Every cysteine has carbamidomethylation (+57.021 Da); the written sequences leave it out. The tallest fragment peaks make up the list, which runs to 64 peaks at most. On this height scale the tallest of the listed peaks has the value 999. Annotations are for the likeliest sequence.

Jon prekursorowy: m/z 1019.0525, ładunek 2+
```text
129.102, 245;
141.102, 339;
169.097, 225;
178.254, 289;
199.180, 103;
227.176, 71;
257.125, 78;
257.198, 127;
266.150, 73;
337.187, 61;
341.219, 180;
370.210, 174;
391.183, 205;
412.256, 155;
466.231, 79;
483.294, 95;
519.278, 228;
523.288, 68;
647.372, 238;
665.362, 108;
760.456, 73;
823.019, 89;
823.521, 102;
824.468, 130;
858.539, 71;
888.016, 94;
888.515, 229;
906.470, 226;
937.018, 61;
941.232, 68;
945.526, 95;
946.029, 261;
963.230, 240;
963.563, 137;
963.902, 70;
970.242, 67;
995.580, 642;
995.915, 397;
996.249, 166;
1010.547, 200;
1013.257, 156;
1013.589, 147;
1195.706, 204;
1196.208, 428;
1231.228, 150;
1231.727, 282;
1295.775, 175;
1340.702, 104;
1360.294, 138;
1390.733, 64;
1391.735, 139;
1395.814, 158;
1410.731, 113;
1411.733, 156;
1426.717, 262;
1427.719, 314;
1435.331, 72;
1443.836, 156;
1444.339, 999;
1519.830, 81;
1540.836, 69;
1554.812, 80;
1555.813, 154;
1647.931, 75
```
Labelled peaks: 391.183 [y3] | 519.278 [y4] | 647.372 [y5] | 760.456 [y6] | 1426.717 [y13] | 1554.812 [y14] | 227.176 [b2] | 341.219 [b3] | 412.256 [b4] | 483.294 [b5] | 1390.733 [b14] | 888.016 [b17^2] | 945.526 [b18^2] | 824.468 [b9-H2O] | 937.018 [b18-NH3^2] | 199.180 [a2] | 1010.547 [p-NH3^2] | 257.125 [internal NAA] | 370.210 [internal INAA] | 1427.719 [y13 iso1]
Rank 1: LINAAKGSSNSYAIKKKDE
Reliability: 99%
Also possible: none
Chemical formula: C88H149N25O30
Monoisotopic mass: 2036.0902 Da
Bonds covered: 11 of 18
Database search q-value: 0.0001
Taxon: Homo sapiens
Precursor neutral mass: 2036.090 Da
Order not shown by the fragments: G7-A13

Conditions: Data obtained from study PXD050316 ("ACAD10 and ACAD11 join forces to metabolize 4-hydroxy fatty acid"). Biological source: Homo sapiens. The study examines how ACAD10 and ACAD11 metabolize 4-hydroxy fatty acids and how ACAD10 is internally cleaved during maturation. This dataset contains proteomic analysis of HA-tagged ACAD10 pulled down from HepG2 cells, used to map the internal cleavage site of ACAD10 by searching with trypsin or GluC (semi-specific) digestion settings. enzyme=Glu-C. Note that the data were acquired on Orbitrap Fusion Lumos with HCD fragmentation.